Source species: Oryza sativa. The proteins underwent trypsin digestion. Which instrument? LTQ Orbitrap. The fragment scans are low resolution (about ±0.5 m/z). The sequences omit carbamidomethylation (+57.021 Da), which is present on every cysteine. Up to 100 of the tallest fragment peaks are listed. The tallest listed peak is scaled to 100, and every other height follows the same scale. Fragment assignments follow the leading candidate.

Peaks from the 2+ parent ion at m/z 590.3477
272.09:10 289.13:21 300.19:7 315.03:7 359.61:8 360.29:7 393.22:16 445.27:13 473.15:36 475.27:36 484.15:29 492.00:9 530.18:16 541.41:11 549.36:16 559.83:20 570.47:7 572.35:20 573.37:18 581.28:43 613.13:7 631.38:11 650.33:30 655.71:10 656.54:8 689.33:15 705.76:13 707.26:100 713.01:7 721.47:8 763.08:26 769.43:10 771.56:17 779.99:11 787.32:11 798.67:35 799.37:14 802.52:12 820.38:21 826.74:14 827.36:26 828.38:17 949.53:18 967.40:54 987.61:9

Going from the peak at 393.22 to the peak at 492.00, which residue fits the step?
They sit 98.78 apart, and that matches valine (V) (residue mass 99.07).

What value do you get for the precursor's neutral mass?
First m/z − 1.00728, then × 2: 1178.681 Da.

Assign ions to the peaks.
y3: 393.22
y4: 492.00
y5: 549.36
y6: 650.33
y7: 707.26
y8: 820.38
y9: 967.40
y9++: 484.15
b3: 360.29
b4: 473.15
b5: 530.18
b6: 631.38
b8: 787.32
y7-H2O: 689.33
y9-H2O: 949.53
b6-H2O: 613.13
b8-H2O: 769.43
b10-H2O: 987.61
a4: 445.27
y9-H2O++ or y4-NH3: 475.27
prec-H2O++: 581.28

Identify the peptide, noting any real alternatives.
LVFLGTGVFAR (99%)

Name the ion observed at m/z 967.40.
The signal at m/z 967.40 corresponds to y9, namely the last 9 residues (FLGTGVFAR), charge 1+.

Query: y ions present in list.
y3, y4, y5, y6, y7, y8 and y9.